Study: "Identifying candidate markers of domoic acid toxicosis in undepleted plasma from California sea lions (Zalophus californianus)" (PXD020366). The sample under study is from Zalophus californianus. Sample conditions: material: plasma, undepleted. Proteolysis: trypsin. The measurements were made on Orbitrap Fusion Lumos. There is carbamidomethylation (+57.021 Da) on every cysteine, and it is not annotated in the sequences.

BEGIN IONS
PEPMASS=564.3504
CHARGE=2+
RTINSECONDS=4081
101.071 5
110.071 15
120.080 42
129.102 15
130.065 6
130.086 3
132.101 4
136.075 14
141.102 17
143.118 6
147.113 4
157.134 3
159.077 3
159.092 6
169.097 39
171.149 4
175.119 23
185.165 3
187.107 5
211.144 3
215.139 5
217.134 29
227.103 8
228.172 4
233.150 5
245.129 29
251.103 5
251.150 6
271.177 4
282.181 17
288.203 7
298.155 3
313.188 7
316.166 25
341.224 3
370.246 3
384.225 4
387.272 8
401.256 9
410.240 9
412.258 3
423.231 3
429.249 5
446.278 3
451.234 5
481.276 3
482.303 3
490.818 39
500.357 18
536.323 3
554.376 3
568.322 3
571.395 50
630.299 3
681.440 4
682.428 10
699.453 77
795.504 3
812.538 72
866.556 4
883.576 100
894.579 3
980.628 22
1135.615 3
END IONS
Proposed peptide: FPALQALVLR (99%)
Modifications: none
Formula: C54H90N14O12
Cleavages seen: 9 of 9
Species: Zalophus californianus
Measured neutral mass: 1126.686 Da
Annotation: imm. Q at 101.071; imm. F at 120.080; internal PA-CO at 141.102; internal PA at 169.097; y1 at 175.119; a2 at 217.134; b2 at 245.129; y2-NH3 at 271.177; internal PAL at 282.181; y2 at 288.203; b3-H2O at 298.155; internal ALQ at 313.188; b3 at 316.166; y3-NH3 at 370.246; internal ALQA at 384.225; y3 at 387.272; a4 at 401.256; internal PALQ at 410.240; internal QALV at 412.258; b4 at 429.249; internal PALQA at 481.276; y9-NH3++ at 482.303; y9++ at 490.818; y4 at 500.357; y5 at 571.395; y6-NH3 at 682.428; y6 at 699.453; y7-NH3 at 795.504; y7 at 812.538; y8-NH3 at 866.556; y8 at 883.576; y9 at 980.628